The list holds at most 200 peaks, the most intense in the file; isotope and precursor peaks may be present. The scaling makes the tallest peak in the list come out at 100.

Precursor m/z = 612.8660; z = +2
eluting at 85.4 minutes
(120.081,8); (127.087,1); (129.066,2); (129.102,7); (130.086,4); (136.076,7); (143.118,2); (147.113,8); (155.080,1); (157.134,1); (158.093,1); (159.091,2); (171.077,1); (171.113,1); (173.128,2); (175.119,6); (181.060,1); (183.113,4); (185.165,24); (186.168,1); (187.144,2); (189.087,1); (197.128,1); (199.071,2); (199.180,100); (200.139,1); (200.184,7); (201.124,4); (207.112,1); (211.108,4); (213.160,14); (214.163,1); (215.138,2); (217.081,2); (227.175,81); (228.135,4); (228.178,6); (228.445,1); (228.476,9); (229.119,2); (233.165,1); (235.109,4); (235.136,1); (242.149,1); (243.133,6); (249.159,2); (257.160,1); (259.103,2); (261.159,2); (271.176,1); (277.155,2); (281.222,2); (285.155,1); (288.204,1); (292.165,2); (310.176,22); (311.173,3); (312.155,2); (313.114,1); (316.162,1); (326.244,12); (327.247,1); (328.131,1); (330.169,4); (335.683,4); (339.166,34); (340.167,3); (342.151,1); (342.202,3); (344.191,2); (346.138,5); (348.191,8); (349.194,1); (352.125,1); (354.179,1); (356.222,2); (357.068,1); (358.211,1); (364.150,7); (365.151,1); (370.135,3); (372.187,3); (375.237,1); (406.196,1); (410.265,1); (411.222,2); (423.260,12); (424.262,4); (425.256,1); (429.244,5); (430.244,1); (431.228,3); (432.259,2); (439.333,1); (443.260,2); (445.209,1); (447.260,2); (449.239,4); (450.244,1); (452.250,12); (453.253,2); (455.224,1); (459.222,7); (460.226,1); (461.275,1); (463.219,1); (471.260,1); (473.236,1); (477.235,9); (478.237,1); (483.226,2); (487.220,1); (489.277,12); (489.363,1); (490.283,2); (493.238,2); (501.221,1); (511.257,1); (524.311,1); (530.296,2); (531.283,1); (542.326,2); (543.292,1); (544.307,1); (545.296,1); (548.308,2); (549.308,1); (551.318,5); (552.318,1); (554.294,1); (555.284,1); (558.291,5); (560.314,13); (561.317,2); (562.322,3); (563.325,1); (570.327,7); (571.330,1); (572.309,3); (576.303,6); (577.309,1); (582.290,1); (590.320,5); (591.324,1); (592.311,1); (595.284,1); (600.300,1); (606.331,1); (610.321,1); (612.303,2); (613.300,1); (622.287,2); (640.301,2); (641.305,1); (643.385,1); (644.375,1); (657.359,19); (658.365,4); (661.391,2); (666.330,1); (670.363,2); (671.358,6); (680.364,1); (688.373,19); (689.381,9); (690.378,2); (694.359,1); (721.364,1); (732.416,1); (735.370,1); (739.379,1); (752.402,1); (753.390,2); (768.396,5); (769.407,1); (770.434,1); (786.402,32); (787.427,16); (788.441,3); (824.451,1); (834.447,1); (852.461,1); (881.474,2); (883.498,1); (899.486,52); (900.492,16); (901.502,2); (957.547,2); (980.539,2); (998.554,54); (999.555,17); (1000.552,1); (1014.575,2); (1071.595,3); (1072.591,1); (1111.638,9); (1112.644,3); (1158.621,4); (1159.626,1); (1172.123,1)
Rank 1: LLVLESFLYK [0.99]
Formula: C61H97N11O15; Calculated mass: 1223.7166 Da; Cleavages seen: 9 of 9; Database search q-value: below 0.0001; Source protein: FLYWCH-type zinc finger-containing protein 1 (FLYWCH1, Q4VC44); Order not fixed by the main ion series: none
Peak identities: a2 199.180, b2 227.175, y8 998.554, y7 899.486, y6 786.402, int(LV-CO) 185.165, y2 310.176, y5 657.359, y8 M+1 999.555, y7 M+1 900.492, int(LV) 213.160, b3 326.244, y3 423.260, y9 1111.638, int(LESF) 477.235, immonium F 120.081, int(SFL) 348.191, y1 147.113, immonium Y 136.076, a2 M+1 200.184, y4 570.327, int(ESF) 364.150, y1-H2O 129.102, b2 M+1 228.178, int(LE) 243.133, int(ESF-H2O) 346.138, y6-H2O 768.396, int(LES) 330.169, y5 M+1 658.365, y3 M+1 424.262, y1-NH3 130.086, int(SF) 235.109, int(VLE) 342.202, y9 M+1 1112.644, int(LE-CO) 215.138, int(FL) 261.159, y2-H2O 292.165, y7 M+2 901.502, int(LES-H2O) 312.155, y8-H2O 980.539, int(ES-H2O) 199.071, int(ES) 217.081, int(LY-CO) 249.159, y7-H2O 881.474, int(LY) 277.155, y4 M+1 571.330, int(LESF) M+1 478.237, int(FL-CO) 233.165, int(ES-CO) 189.087, y8 M+2 1000.552, int(LV-CO) M+1 186.168, y4-H2O 552.318, int(SF-CO) 207.112, int(SFLY) 511.257, int(ESF) M+1 365.151, b3 M+1 327.247, int(SFL) M+1 349.194, int(LV) M+1 214.163

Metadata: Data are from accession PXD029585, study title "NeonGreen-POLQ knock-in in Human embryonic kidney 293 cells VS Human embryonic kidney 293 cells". The sample under study is from Homo sapiens. Sample conditions: strain: HEK-293T; material: nuclear extract; extract: mNeonGreen-Trap immunoprecipitation. Peptides were produced with trypsin as the protease. Which instrument and fragmentation? Orbitrap Exploris 480 and HCD.